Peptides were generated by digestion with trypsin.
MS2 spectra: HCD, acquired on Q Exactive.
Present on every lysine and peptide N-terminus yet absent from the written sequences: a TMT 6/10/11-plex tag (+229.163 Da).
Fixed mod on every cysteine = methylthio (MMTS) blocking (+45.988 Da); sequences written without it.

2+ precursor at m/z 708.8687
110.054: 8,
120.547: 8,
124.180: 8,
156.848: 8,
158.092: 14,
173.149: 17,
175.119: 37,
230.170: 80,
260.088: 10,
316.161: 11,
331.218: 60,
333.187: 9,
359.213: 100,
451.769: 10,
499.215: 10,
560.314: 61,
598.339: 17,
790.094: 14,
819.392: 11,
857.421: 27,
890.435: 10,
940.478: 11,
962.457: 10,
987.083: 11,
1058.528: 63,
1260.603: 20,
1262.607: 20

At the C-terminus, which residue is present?
R (arginine).

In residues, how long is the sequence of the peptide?
Residue count: 12.

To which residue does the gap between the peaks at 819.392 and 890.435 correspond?
The difference is 71.043, which corresponds to alanine (A), residue mass 71.037.

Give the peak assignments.
- y1, 175.119
- y3, 333.187
- y5, 560.314
- y8, 819.392
- y9, 890.435
- y11, 1058.528
- b1, 359.213
- b4, 598.339
- b7, 857.421
- y1-NH3, 158.092
- y3-NH3, 316.161
- a1, 331.218
- int SGD, 260.088
- int PAASGD, 499.215
- tag ion, 230.170

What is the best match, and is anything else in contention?
* EPAASGDVQGTR [0.99]